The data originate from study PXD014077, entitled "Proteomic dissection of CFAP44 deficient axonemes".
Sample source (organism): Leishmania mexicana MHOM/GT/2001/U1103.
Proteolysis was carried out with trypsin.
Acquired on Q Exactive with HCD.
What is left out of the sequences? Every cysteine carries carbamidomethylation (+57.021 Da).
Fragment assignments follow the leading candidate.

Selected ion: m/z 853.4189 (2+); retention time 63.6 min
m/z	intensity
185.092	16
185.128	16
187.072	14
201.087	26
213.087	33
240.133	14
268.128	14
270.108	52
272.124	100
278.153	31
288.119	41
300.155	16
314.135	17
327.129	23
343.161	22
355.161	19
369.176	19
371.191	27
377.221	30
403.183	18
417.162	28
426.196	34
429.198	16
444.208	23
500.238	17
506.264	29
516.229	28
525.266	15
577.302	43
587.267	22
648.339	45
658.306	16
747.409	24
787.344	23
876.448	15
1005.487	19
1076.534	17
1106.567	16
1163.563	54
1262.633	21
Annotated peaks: 278.15 is y(2) +MK, 377.22 is y(3) +V, 506.26 is y(4) +E, 577.30 is y(5) +A, 648.34 is y(6) +A, 747.41 is y(7) +V, 876.45 is y(8) +E, 1005.49 is y(9) +E, 1076.53 is y(10) +A, 1163.56 is y(11) +S, 1262.63 is y(12) +V, 272.12 is b(3) +GVD, 343.16 is b(4) +A, 444.21 is b(5) +T, 426.20 is b(5)-H2O, 525.27 is b(6)-H2O, 187.07 is int(DA), 201.09 is int(AE), 270.11 is int(DAT-H2O), 288.12 is int(DAT), 300.16 is int(EVA), 371.19 is int(EVAA), 417.16 is int(SAEE), 429.20 is int(AEEV)
Call: GVDATVSAEEVAAEVMK - secure
Calculated monoisotopic mass: 1704.8240 Da | Error: -0.5 ppm | Matched intensity: 71% | Protein: Uncharacterized protein (LMXM_16_0020, E9AQF8) | Residues: 190-206 | Organism: Leishmania mexicana | Precursor neutral mass: 1704.823 Da | Order not shown by the fragments: G1-D3, M16-K17